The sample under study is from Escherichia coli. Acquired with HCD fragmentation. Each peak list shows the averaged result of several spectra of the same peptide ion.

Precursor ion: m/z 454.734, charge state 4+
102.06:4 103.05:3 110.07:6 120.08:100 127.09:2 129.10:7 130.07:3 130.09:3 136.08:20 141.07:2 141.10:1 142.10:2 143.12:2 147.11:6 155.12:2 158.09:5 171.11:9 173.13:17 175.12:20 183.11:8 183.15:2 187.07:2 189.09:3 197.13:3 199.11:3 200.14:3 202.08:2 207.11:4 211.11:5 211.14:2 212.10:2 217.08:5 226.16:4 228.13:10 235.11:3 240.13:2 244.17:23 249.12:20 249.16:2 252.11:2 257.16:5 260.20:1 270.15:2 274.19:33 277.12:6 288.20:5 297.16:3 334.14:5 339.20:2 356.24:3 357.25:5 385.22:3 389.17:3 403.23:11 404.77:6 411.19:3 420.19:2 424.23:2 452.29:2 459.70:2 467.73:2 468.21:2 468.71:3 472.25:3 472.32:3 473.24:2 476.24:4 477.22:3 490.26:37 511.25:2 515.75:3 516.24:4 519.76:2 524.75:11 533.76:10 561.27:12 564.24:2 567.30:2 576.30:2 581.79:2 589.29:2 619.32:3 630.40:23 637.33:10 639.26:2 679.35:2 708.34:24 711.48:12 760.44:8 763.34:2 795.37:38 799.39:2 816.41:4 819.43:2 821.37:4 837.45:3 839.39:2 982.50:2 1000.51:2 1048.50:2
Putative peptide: LNSINHHYSLFSEVR (prob. 99%)
Modifications: none; Formula: C81H122N24O24; Bonds covered: 10 of 14; Order not fixed by the main ion series: L1-N2, S3-H6
What each peak is: 102.06 -> imm. E; 110.07 -> imm. H; 120.08 -> imm. F; 136.08 -> imm. Y; 158.09 -> y1-NH3; 175.12 -> y1; 189.09 -> int SE-CO; 200.14 -> a2; 202.08 -> int NS; 207.11 -> int FS-CO; 211.11 -> b2-NH3; 217.08 -> int SE; 228.13 -> b2; 235.11 -> int FS; 252.11 -> int NH; 257.16 -> y2-NH3; 274.19 -> y2; 297.16 -> b3-H2O; 385.22 -> y3-H2O; 389.17 -> int NHH; 403.23 -> y3; 472.25 -> y4-H2O; 473.24 -> y4-NH3; 490.26 -> y4; 524.75 -> b9-H2O++; 533.76 -> b9++; 619.32 -> y5-H2O; 637.33 -> y5; 679.35 -> b6; 799.39 -> b7-NH3; 816.41 -> b7; 819.43 -> y7-H2O; 837.45 -> y7; 982.50 -> y8-H2O; 1000.51 -> y8; 1048.50 -> b9-H2O